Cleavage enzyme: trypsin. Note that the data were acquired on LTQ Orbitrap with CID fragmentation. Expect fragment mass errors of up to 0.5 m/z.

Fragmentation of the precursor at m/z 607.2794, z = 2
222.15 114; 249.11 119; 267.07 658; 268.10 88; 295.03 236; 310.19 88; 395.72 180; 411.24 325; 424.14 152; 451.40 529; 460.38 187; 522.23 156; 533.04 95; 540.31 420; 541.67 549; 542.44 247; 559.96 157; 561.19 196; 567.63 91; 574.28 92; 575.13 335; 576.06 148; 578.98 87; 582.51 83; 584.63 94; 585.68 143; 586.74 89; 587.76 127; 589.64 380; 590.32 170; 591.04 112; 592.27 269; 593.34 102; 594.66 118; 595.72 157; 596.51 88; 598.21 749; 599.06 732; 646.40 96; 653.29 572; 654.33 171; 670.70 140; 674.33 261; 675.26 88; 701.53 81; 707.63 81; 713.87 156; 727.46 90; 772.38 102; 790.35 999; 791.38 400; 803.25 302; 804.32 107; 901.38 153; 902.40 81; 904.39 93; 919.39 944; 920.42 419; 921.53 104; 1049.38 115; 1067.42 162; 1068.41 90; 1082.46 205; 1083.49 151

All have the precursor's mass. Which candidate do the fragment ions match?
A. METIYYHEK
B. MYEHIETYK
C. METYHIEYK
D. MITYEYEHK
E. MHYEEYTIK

B, peptide MYEHIETYK.

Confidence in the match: high, 99%
Annotated peaks: y2 (310.19) | y3 (411.24) | y4 (540.31) | y5 (653.29) | y6 (790.35) | y6^2 (395.72) | y7 (919.39) | y7^2 (460.38) | y8 (1082.46) | y8^2 (541.67) | b2 (295.03) | b3 (424.14) | b4 (561.19) | b5 (674.33) | b6 (803.25) | b7 (904.39) | b8 (1067.42) | y4-H2O (522.23) | y6-H2O (772.38) | y7-H2O (901.38) | b8-H2O (1049.38) | a2 (267.07) | p-H2O^2 (598.21) | y5 M+1 (654.33) | b5 M+1 (675.26) | y6 M+1 (791.38) | b6 M+1 (804.32) | y7 M+1 (920.42) | b8 M+1 (1068.41) | y8 M+1 (1083.49)